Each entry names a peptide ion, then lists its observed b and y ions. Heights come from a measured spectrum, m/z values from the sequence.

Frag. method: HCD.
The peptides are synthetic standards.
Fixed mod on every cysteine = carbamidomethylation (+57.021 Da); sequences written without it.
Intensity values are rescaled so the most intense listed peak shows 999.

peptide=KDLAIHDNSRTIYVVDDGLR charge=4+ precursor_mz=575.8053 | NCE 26
175.119 10 y1
337.677 30 y6^2
339.700 20 b6^2
345.224 30 y3
460.251 50 y4
509.935 80 b13^3
542.958 80 b14^3
575.278 480 y5
575.802 999 b10^2
575.981 70 b15^3
587.296 20 y15^3
614.323 30 b16^3
674.347 90 y6
682.868 20 b12^2
686.364 30 y18^3
724.706 80 y19^3
754.397 20 y13^2
764.399 100 b13^2
773.415 10 y7
811.910 30 y14^2
813.934 130 b14^2

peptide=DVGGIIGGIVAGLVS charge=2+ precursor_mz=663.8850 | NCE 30
106.050 60 y1
205.118 999 y2
215.103 360 b2
272.124 80 b3
318.202 30 y3
329.146 669 b4
375.224 40 y4
442.230 609 b5
446.261 80 y5
545.329 70 y6
555.314 250 b6
612.335 100 b7
669.357 220 b8
772.456 30 y9
782.441 360 b9
881.509 200 b10
885.540 50 y10
952.546 140 b11
1009.568 719 b12
1122.652 220 b13

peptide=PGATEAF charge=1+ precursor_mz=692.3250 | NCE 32
155.081 450 b2
166.086 260 y1
226.119 999 b3
237.123 170 y2
327.166 819 b4
456.209 859 b5
527.246 749 b6